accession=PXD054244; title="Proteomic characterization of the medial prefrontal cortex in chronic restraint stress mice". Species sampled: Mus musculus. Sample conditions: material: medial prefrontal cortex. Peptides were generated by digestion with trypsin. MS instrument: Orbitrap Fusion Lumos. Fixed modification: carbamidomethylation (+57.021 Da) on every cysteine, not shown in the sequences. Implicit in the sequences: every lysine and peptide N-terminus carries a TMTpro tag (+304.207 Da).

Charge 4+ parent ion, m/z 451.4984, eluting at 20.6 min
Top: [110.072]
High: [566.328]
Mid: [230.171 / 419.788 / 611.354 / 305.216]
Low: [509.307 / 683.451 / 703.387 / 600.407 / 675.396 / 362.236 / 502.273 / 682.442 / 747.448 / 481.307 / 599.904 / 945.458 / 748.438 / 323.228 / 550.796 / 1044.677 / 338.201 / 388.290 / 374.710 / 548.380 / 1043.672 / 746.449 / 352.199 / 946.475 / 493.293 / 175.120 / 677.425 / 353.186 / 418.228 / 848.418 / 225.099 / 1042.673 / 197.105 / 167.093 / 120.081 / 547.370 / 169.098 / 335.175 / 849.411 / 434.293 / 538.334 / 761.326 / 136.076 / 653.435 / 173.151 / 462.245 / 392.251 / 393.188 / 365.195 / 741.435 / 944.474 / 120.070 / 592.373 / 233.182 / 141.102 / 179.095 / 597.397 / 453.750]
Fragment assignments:
- y2 +CK, 611.354
- y3 2+ +H, 374.710
- y4 2+ +S, 418.228
- y5 2+ +A, 453.750
- y6 2+ +P, 502.273
- y7 2+ +P, 550.796
- b1 +G, 362.236
- b2 +F, 509.307
- b3 +G, 566.328
- b4 +H, 703.387
- b4 2+, 352.199
- y1-NH3, 434.293
- a2, 481.307
- a3, 538.334
- a4, 675.396
- int(PA-CO), 141.102
- int(PA), 169.098
- int(SH-CO), 197.105
- int(SH), 225.099
- int(PPAS), 353.186
- int(PASH), 393.188
- H immonium, 110.072
- F immonium, 120.081
- whole tag, 305.216
Suggested sequence: GFGHPPASHCK
Estimated confidence: almost certain
Mods: only the fixed ones
Formula: C68[13C]14H125N19[15N]4O20S
Error: +5.6 ppm
Share of listed intensity explained: 60%
Protein: Adhesion G protein-coupled receptor A1 (Adgra1, Q8C4G9)
Organism: Mus musculus
Neutral mass: 1801.964 Da